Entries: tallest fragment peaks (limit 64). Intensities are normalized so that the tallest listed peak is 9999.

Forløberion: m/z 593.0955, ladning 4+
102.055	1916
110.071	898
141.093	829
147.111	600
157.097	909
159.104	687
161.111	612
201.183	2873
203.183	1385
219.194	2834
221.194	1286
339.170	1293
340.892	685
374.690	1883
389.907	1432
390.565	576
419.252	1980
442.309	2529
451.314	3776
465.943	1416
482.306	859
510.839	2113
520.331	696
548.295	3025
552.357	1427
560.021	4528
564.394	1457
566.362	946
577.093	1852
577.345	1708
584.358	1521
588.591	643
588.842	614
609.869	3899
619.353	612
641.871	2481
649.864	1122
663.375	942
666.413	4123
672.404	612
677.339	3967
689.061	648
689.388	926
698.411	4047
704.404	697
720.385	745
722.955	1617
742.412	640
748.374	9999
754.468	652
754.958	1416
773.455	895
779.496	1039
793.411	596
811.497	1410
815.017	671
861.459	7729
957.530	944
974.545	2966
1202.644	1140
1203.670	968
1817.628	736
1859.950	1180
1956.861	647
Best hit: (+304.21)-NEEALLLDM(+15.99)HK(+304.21)K(+304.21) [near certain]
Mods: an iTRAQ 8-plex tag on the N-terminus, oxidation on M9, an iTRAQ 8-plex tag on K11 and an iTRAQ 8-plex tag on K12
Chemical formula: C83[13C]21H177N26[15N]3O30S
Calculated mass: 2368.3552 Da
Precursor mass error: -1.0 ppm
Backbone bonds with an ion: 11 of 11
Residues the ladder does not order: none
Identified fragments: 102.055 [E immonium], 110.071 [H immonium], 340.892 [y3+++], 389.907 [y4+++], 419.252 [b1+], 442.309 [y2++], 451.314 [y1+], 465.943 [y6+++], 510.839 [y3++], 548.295 [b2+], 552.357 [y4-CH4SO++], 577.093 [precursor-CH4SO++++], 577.345 [precursor-CH4SO++++ isotope], 584.358 [y4++], 588.591 [precursor-H2O++++], 588.842 [precursor-NH3++++], 609.869 [y5-CH4SO++], 641.871 [y5++], 666.413 [y6-CH4SO++], 677.339 [b3+], 698.411 [y6++], 720.385 [a4+], 722.955 [y7-CH4SO++], 748.374 [b4+], 754.958 [y7++], 779.496 [y8-CH4SO++], 811.497 [y8++], 861.459 [b5+], 957.530 [b6-NH3+], 974.545 [b6+], 1202.644 [b8+]

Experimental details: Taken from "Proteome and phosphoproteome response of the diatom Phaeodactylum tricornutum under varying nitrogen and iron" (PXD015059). Species of origin: Phaeodactylum tricornutum. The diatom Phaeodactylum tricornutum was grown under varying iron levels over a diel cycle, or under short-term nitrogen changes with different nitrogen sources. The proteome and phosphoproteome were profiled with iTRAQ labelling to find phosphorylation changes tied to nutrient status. Experimental condition: material: cells; fraction: fraction 1. Instrument of acquisition: LTQ Orbitrap Velos.